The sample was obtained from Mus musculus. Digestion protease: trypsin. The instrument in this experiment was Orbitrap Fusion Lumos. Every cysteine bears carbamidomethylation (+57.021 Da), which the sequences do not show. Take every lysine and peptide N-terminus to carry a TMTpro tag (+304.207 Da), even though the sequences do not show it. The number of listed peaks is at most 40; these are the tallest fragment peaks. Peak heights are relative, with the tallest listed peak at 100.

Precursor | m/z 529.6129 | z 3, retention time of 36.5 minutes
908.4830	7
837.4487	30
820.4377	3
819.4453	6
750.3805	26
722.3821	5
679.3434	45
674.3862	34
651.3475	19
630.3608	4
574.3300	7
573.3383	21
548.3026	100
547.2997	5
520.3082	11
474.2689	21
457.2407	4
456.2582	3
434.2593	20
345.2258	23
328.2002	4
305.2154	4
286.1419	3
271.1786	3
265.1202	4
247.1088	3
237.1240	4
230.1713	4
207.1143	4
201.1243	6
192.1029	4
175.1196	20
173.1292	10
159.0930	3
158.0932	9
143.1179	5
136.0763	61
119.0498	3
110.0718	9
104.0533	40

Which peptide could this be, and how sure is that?
ENMAYTVEGIR (firm, 99%)

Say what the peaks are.
104.0533 Imm-M | 136.0763 Imm-Y | 158.0932 y1-NH3 | 173.1292 int. TV-CO | 175.1196 y1 | 201.1243 int. TV | 237.1240 int. YT-CO | 247.1088 int. YT-H2O | 265.1202 int. YT | 271.1786 y2-NH3 | 286.1419 int. VEG | 305.2154 cleaved tag | 328.2002 y3-NH3 | 345.2258 y3 | 434.2593 b1 | 456.2582 y4-H2O | 457.2407 y4-NH3 | 474.2689 y4 | 520.3082 a2 | 548.3026 b2 | 573.3383 y5 | 651.3475 a3 | 674.3862 y6 | 679.3434 b3 | 722.3821 a4 | 750.3805 b4 | 819.4453 y7-H2O | 837.4487 y7 | 908.4830 y8

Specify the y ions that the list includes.
y1, y3, y4, y5, y6, y7 and y8.

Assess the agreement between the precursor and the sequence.
Compared with the calculated m/z (529.6104), the error amounts to +4.6 ppm.